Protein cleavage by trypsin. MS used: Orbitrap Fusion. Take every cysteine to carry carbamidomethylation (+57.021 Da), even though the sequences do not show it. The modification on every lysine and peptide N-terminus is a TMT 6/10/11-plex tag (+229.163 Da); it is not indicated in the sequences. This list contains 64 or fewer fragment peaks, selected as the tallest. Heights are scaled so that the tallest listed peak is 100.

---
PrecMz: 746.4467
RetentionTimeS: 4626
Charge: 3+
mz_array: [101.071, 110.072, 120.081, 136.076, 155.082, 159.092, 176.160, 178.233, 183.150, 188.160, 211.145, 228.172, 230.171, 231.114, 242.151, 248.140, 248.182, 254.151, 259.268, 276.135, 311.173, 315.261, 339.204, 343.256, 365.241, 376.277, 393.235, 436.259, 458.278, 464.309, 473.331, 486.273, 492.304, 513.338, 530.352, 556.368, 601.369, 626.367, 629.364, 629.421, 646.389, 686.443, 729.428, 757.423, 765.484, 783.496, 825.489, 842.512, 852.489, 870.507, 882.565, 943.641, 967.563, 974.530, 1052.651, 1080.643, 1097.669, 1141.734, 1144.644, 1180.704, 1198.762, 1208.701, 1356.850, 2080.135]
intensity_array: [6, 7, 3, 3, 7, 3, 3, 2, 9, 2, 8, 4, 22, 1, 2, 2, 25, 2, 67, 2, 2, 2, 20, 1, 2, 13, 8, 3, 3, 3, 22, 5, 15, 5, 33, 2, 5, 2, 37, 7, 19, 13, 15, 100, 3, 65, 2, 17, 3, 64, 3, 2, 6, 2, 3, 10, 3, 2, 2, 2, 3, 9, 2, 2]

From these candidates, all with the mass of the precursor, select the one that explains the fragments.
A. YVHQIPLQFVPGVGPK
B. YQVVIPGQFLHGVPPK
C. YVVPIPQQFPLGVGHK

Answer: A

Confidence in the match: confident
Matched peaks: [(376.277, "y1"), (473.331, "y2"), (530.352, "y3"), (629.421, "y4"), (686.443, "y5"), (783.496, "y6"), (882.565, "y7"), (393.235, "b1"), (492.304, "b2"), (629.364, "b3"), (757.423, "b4"), (870.507, "b5"), (967.563, "b6"), (1080.643, "b7"), (1208.701, "b8"), (852.489, "b5-H2O"), (365.241, "a1"), (464.309, "a2"), (601.369, "a3"), (729.428, "a4"), (842.512, "a5"), (1052.651, "a7"), (1180.704, "a8"), (155.082, "internal PG"), (183.150, "internal IP-CO"), (211.145, "internal IP"), (242.151, "internal QI"), (248.140, "internal QF-CO"), (254.151, "internal VPG"), (276.135, "internal QF"), (311.173, "internal PGVG"), (339.204, "internal QIP"), (486.273, "internal PLQF"), (101.071, "imm Q"), (110.072, "imm H"), (120.081, "imm F"), (136.076, "imm Y"), (230.171, "whole tag")]